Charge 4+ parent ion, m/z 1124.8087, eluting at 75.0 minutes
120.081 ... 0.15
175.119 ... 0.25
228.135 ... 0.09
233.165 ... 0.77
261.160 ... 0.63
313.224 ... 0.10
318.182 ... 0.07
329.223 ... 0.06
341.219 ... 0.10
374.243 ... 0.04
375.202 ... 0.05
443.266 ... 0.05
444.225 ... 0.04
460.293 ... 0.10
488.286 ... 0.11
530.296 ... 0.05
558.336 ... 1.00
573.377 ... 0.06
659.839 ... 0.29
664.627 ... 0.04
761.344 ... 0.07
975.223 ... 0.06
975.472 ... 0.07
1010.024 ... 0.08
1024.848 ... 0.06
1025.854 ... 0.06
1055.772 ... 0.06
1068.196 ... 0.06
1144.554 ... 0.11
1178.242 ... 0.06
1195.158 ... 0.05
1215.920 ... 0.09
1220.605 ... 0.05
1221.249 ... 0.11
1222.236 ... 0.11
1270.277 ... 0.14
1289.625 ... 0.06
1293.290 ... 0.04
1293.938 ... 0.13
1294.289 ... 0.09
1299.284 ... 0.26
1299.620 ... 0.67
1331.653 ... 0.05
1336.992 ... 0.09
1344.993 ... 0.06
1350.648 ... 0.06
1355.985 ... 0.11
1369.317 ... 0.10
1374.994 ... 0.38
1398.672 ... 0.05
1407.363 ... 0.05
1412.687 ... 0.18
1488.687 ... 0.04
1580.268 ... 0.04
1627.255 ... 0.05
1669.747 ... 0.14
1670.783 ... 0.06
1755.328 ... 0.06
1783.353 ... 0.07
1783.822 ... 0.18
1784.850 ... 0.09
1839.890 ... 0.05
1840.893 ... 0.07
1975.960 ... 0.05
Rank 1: LFIGGLSFETTEESLRNYYEQWGKLTDC(cam)VVMRDPASKR, fairly high
Mods: carbamidomethylation on C28
Precursor mass error: +2.6 ppm
Intensity explained: 68%
Bond coverage: 15 of 37
Protein's organism: Homo sapiens
Order not shown by the fragments: L1-F2, T11-E13, S14-Q21, W22-D27, C28-D33, P34-S36
Ions assigned:
120.081 → F immonium
175.119 → y1
228.135 → IGG internal
233.165 → a2
261.160 → b2
318.182 → FIG internal
341.219 → IGGL internal
374.243 → b3
375.202 → FIGG internal
460.293 → a5
488.286 → b5
558.336 → y5
659.839 → y11++
1010.024 → y17++
1024.848 → y25+++
1144.554 → y28+++
1178.242 → y29+++
1221.249 → y30+++
1270.277 → y31+++
1299.284 → y32+++
1299.620 → y32+++ isotope
1355.985 → y34+++
1374.994 → y35+++
1398.672 → b36+++
1412.687 → y36+++

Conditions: Organism: Homo sapiens. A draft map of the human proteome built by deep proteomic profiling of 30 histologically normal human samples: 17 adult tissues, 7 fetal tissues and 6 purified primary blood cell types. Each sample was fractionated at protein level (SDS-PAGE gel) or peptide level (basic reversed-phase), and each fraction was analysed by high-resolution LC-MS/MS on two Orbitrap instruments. Recorded for this sample: clinical group: histologically normal; time: fetal; material: ovary; extract: basic reversed-phase peptide fractionation; method: basic reversed-phase fractionation, LTQ Orbitrap Elite; fraction: 03. Proteolysis: trypsin. How were the ions fragmented? By HCD.